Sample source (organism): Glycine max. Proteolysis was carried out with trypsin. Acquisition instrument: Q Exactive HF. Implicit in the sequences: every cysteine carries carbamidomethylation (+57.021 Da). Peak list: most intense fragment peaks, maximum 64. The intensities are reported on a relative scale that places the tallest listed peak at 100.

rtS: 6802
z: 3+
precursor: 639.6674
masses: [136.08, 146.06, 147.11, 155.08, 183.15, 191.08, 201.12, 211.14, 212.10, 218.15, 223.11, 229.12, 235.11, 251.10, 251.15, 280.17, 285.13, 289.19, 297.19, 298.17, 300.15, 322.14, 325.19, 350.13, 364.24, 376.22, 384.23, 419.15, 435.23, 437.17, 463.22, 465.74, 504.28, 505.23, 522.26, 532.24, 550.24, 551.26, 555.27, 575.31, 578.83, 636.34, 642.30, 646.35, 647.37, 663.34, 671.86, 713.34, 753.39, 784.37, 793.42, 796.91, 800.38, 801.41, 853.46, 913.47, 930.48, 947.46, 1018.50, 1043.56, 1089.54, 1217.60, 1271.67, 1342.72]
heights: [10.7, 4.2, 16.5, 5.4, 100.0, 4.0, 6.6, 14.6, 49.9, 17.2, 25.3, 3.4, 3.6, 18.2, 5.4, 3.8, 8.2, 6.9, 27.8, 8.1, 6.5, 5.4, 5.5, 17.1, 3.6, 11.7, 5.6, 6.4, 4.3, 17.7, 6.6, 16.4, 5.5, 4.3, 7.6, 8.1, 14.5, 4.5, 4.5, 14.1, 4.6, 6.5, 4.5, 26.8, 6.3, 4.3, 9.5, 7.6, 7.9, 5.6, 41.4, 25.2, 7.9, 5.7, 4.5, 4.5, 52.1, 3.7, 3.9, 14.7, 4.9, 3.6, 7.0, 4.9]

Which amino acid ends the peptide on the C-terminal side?
Lysine (K)

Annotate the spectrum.
147.11	y1 +K
218.15	y2 +A
289.19	y3 +A
376.22	y4 +S
575.31	y6 +AQ
646.35	y7 +A
793.42	y8 +F
930.48	y9 +H
465.74	y9(2+)
1043.56	y10 +I
578.83	y11(2+) +L
1271.67	y12 +D
636.34	y12(2+)
1342.72	y13 +A
671.86	y13(2+)
753.39	y14(2+) +Y
796.91	y15(2+) +S
853.46	y16(2+) +I
212.10	b3 +GGP
325.19	b4 +I
201.12	y2-NH3
297.19	a4
155.08	internal GP
183.15	internal PI-CO
211.14	internal PI
223.11	internal SY-CO
229.12	internal DL
235.11	internal YA
251.10	internal SY
251.15	internal IH
285.13	internal HF
300.15	internal ADL
322.14	internal SYA
350.13	internal YAD
364.24	internal LIH
435.23	internal ISYA
437.17	internal SYAD
463.22	internal YADL
136.08	imm. Y

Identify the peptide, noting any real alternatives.
GGPISYADLIHFAAQSAAK
Confidence: 99%

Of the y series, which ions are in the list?
y1, y2, y3, y4, y6, y7, y8, y9, y10, y11, y12, y13, y14, y15 and y16.

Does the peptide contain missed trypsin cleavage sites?
Missed cleavages: none.